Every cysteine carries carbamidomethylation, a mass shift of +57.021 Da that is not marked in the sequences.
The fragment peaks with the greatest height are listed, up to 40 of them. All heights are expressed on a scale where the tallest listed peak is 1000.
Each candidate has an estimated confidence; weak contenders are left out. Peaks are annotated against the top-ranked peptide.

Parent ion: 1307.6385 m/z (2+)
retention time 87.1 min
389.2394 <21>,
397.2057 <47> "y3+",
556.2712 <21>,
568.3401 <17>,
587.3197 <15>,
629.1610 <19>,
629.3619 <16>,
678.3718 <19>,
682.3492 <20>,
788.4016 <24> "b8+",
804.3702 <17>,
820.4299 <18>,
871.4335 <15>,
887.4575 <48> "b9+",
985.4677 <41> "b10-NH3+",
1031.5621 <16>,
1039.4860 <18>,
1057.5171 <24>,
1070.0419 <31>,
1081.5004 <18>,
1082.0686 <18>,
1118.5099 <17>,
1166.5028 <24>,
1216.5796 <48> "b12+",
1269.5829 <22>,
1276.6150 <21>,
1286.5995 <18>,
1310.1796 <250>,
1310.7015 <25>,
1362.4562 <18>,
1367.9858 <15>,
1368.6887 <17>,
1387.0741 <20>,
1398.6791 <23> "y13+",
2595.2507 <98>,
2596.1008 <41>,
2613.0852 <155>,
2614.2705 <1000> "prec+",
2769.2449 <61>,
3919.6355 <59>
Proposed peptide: AFLNAAEAVDDVPFGITSNDAVYSK [low]
Measured neutral mass: 2613.262 Da

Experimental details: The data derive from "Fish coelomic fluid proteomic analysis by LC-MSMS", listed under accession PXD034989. The digesting enzyme was trypsin. MS instrument: timsTOF Pro.